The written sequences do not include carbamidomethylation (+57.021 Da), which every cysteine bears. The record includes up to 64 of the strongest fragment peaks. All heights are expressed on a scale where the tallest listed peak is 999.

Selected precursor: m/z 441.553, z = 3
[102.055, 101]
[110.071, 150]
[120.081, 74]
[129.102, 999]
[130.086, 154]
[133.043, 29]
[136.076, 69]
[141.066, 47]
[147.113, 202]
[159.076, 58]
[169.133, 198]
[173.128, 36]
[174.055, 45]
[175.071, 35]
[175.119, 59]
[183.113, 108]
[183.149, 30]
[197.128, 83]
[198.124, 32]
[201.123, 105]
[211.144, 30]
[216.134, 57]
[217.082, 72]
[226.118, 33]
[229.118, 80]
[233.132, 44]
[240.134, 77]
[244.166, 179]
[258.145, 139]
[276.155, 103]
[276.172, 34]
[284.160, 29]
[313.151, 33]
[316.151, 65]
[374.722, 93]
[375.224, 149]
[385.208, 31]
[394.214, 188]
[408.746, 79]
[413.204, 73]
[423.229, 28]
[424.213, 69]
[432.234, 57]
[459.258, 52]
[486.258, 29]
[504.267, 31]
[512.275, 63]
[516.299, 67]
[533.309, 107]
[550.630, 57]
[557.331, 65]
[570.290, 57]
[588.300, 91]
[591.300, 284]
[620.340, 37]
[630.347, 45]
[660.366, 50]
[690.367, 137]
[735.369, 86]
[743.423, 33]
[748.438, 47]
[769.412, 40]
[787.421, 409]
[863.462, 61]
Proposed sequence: none found
Observed mass: 1321.637 Da

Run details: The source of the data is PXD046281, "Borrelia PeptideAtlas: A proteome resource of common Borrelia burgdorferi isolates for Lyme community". The sample was taken from Borreliella burgdorferi. Conditions of this sample: run type: fraction series; strain: B31-5A4; extract: total proteome, high pH reversed-phase fractionation; fraction: fraction 12.